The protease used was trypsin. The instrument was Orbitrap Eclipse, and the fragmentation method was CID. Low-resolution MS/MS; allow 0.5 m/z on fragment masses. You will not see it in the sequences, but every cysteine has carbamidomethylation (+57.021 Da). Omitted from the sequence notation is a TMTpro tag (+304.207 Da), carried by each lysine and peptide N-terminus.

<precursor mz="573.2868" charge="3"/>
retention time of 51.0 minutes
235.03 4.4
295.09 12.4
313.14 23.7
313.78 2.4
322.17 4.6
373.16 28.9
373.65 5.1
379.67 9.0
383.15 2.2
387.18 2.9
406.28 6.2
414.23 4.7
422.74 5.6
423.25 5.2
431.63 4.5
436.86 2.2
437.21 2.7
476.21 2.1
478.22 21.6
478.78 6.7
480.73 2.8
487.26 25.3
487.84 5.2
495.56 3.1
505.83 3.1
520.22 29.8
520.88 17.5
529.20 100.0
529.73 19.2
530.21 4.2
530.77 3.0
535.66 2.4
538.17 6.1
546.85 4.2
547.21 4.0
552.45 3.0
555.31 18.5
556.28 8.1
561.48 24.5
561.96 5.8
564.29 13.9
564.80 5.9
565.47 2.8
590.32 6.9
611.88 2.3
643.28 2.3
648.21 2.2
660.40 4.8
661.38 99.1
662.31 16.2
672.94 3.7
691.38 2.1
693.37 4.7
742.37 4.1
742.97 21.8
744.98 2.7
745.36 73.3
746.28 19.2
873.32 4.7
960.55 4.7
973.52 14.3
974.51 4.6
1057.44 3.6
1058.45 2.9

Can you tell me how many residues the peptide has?
The peptide is 13 residues long.

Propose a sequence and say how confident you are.
TPSAPSQPGDWDR
Assignment confidence: 99%
Could also be: none close

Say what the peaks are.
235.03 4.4 none
295.09 12.4 none
313.14 23.7 none
313.78 2.4 none
322.17 4.6 none
373.16 28.9 y6++
373.65 5.1 none
379.67 9.0 b5++
383.15 2.2 none
387.18 2.9 none
406.28 6.2 b1+
414.23 4.7 none
422.74 5.6 none
423.25 5.2 b6++
431.63 4.5 none
436.86 2.2 none
437.21 2.7 y7++
476.21 2.1 y3+
478.22 21.6 b7-H2O++
478.78 6.7 none
480.73 2.8 y8++
487.26 25.3 b7++
487.84 5.2 none
495.56 3.1 none
505.83 3.1 none
520.22 29.8 y9-H2O++
520.88 17.5 none
529.20 100.0 y9++
529.73 19.2 none
530.21 4.2 none
530.77 3.0 none
535.66 2.4 none
538.17 6.1 none
546.85 4.2 none
547.21 4.0 none
552.45 3.0 none
555.31 18.5 b9-H2O++
556.28 8.1 none
561.48 24.5 none
561.96 5.8 none
564.29 13.9 b9++
564.80 5.9 none
565.47 2.8 none
590.32 6.9 b3+
611.88 2.3 none
643.28 2.3 none
648.21 2.2 none
660.40 4.8 none
661.38 99.1 b4+
662.31 16.2 b4+ 13C
672.94 3.7 none
691.38 2.1 none
693.37 4.7 none
742.37 4.1 none
742.97 21.8 none
744.98 2.7 none
745.36 73.3 y6+
746.28 19.2 y6+ 13C
873.32 4.7 y7+
960.55 4.7 y8+
973.52 14.3 b7+
974.51 4.6 b7+ 13C
1057.44 3.6 y9+
1058.45 2.9 y9+ 13C

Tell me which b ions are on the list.
b1, b3, b4, b5, b6, b7 and b9.

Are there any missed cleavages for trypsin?
No, none.

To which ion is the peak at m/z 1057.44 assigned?
It is y9+ at m/z 1057.44: the last 9 residues (PSQPGDWDR), charge 1+.

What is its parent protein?
Beta-lactamase (KY5_4029c, A0A291QC29), residues 261 to 273.